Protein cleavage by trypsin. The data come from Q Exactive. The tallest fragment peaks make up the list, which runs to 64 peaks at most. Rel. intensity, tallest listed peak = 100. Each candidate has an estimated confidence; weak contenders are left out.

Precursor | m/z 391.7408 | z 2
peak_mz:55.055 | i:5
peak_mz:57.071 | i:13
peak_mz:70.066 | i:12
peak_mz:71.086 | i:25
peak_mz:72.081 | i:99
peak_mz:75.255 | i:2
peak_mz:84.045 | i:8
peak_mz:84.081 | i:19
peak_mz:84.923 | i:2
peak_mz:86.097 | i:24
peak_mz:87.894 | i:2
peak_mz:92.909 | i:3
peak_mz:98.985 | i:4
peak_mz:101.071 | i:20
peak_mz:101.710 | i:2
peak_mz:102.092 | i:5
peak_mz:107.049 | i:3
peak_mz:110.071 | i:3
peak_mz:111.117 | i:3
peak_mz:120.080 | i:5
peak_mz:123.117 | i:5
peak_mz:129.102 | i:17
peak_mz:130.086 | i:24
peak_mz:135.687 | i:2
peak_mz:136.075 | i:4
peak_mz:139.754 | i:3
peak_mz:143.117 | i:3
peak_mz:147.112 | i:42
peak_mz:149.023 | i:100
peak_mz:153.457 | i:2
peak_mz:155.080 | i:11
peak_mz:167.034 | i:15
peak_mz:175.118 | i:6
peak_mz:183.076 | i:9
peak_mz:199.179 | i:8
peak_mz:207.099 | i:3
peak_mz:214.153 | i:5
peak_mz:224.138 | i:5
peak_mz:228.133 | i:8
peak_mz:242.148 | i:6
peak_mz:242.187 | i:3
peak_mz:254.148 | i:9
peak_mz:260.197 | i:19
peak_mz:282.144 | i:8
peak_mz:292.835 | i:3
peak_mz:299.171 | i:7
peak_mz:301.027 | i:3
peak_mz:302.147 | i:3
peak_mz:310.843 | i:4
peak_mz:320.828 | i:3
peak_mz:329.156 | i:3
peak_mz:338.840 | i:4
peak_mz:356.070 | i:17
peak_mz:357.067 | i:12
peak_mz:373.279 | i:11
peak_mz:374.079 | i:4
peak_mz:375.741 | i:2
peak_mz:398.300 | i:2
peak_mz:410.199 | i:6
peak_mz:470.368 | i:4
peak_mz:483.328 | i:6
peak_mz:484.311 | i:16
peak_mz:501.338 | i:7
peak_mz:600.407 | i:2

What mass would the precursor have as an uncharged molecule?
Evaluating 2 × (m/z − 1.00728) gives 781.467 Da.

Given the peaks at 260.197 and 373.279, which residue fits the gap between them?
The two peaks differ by 113.082; this matches leucine or isoleucine (L/I), residue mass 113.084.

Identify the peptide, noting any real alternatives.
[Gln->pyro-Glu]-QAVQLLK, secure

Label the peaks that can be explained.
147.112: y1, 260.197: y2, 373.279: y3, 501.338: y4, 600.407: y5, 183.076: b2, 282.144: b3, 410.199: b4, 129.102: y1-H2O, 130.086: y1-NH3, 242.187: y2-H2O, 483.328: y4-H2O, 484.311: y4-NH3, 84.045: a1, 155.080: a2, 254.148: a3, 214.153: internal-QL-CO, 228.133: internal-VQ, 242.148: internal-QL, 299.171: internal-AVQ, 72.081: Imm-V, 84.081: Imm-K-NH3, 86.097: Imm-L/I, 101.071: Imm-Q

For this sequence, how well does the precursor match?
The error is -3.5 ppm relative to the theoretical m/z of 391.7422.

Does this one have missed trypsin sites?
None.